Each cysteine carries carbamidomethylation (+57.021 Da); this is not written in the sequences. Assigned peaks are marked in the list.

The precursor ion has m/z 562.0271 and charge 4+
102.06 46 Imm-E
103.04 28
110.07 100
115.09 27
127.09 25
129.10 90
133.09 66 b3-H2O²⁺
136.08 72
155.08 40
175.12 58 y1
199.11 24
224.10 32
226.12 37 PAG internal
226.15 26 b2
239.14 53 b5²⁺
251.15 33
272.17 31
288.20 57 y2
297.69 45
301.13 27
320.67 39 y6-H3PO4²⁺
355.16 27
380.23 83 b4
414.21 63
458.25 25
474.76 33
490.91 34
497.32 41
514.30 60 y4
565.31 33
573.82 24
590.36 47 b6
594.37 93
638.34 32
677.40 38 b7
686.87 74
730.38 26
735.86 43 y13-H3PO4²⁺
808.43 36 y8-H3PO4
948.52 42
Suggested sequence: KPGPPLSPEIRS[+79.9663]PAGS[+79.9663]PELR (prob. 0.98)
PTMs: phosphorylation on S12 and phosphorylation on S16
Error: +3.9 ppm
Share of listed intensity explained: 38%
Backbone bonds with an ion: 8 of 19
Protein match: Chromosome alignment-maintaining phosphoprotein 1 (CHAMP1, Q96JM3)
Taxon: Homo sapiens
Precursor neutral mass: 2244.079 Da
Stretches of unproven order: K1-P2, G3-P4, P8-S16, P17-E18

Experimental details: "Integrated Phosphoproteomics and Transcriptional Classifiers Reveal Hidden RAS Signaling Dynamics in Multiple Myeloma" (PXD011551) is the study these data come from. Source species: Homo sapiens. Phosphoproteomics of human multiple myeloma cell lines to study RAS-related signaling. Here two lines, MM.1S and AMO-1, are profiled in three biological replicates each, label-free. Proteolysis: trypsin. Acquisition details: instrument Q Exactive Plus, fragmentation HCD.